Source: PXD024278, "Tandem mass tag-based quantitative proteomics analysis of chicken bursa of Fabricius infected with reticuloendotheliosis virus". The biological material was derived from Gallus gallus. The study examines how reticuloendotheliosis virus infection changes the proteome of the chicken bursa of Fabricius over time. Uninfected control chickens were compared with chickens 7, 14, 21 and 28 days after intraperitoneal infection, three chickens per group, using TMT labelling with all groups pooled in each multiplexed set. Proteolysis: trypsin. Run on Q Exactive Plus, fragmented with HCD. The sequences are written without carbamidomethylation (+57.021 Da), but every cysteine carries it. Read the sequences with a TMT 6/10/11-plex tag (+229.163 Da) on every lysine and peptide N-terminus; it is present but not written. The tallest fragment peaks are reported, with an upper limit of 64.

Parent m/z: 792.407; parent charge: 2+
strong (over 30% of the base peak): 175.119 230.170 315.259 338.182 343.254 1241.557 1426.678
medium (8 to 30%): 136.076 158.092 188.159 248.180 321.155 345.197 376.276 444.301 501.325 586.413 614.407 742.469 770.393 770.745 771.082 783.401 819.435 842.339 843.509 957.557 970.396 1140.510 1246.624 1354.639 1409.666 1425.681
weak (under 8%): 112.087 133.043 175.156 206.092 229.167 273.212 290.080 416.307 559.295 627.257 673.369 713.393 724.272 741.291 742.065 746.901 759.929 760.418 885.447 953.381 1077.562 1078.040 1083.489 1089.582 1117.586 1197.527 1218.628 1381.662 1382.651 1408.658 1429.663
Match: LTGLQTNCEYR [firm]
Molecular formula: C64[13C]4H111N18[15N]O22S; Intensity explained: 65%; Bonds covered: 10 of 10; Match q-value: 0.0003; Residues whose order the peaks leave open: none
Ion assignments:
- 112.087: imm(R-NH3)
- 133.043: imm(C(cam))
- 136.076: imm(Y)
- 158.092: y1-NH3
- 175.119: y1
- 230.170: intact tag
- 290.080: int. CE
- 315.259: a1
- 321.155: y2-NH3
- 338.182: y2
- 343.254: b1
- 416.307: a2
- 444.301: b2
- 501.325: b3
- 586.413: a4
- 614.407: b4
- 627.257: y4
- 724.272: y5-NH3
- 741.291: y5
- 742.469: b5
- 783.401: prec-H2O 2+
- 842.339: y6
- 843.509: b6
- 953.381: y7-NH3
- 957.557: b7
- 970.396: y7
- 1083.489: y8
- 1117.586: b8
- 1140.510: y9
- 1218.628: a9
- 1241.557: y10
- 1246.624: b9